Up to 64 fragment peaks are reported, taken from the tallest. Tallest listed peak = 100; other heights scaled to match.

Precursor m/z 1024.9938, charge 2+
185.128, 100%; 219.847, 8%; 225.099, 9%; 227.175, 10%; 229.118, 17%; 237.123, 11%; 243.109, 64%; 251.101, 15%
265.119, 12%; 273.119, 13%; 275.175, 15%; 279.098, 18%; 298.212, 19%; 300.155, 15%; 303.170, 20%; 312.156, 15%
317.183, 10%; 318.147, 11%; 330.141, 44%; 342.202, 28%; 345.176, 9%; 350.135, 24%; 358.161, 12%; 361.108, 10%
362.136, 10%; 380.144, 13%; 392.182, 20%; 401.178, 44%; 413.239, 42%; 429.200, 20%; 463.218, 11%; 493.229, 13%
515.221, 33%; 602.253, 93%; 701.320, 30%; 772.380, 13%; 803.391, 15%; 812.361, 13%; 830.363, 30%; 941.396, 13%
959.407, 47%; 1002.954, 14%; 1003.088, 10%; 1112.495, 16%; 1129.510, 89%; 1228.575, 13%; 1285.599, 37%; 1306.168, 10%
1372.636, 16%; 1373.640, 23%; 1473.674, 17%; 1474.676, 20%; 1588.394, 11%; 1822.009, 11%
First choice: ALLDYTSGVGIEEVSNASSH
Reliability: 99%
Not ruled out: none close
PTMs: none
Elemental formula: C87H137N23O34
Intensity explained: 85%
Backbone bonds with an ion: 16 of 19
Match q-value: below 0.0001
From protein: Outer membrane efflux protein, putative (CT1347, Q8KCR6)
Organism: Chlorobaculum tepidum
Precursor neutral mass: 2047.973 Da
Explained peaks: 243.109 y2, 330.141 y3, 401.178 y4, 515.221 y5, 602.253 y6, 701.320 y7, 830.363 y8, 959.407 y9, 1129.510 y11, 1228.575 y12, 1285.599 y13, 1372.636 y14, 1473.674 y15, 185.128 b2, 298.212 b3, 413.239 b4, 225.099 y2-H2O, 812.361 y8-H2O, 941.396 y9-H2O, 1112.495 y11-NH3, 803.391 b8-H2O, 227.175 int(LL), 229.118 int(LD), 237.123 int(YT-CO), 251.101 int(DY-CO), 265.119 int(YT), 273.119 int(SNA), 279.098 int(DY), 300.155 int(GIE), 342.202 int(LLD), 345.176 int(TSGV), 358.161 int(EEV), 362.136 int(DYT-H2O), 380.144 int(DYT), 392.182 int(LDY), 429.200 int(GIEE), 493.229 int(LDYT), 1373.640 y14 isotope, 1474.676 y15 isotope

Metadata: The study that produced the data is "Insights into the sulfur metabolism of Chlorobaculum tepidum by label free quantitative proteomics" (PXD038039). Origin (species): Chlorobaculum tepidum TLS. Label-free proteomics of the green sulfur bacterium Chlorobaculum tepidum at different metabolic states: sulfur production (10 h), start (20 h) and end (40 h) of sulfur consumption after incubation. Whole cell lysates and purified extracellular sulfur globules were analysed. Conditions of this sample: material: whole cell lysate; time: 20 hours post incubation. The sample was digested using trypsin. Fragmentation | HCD.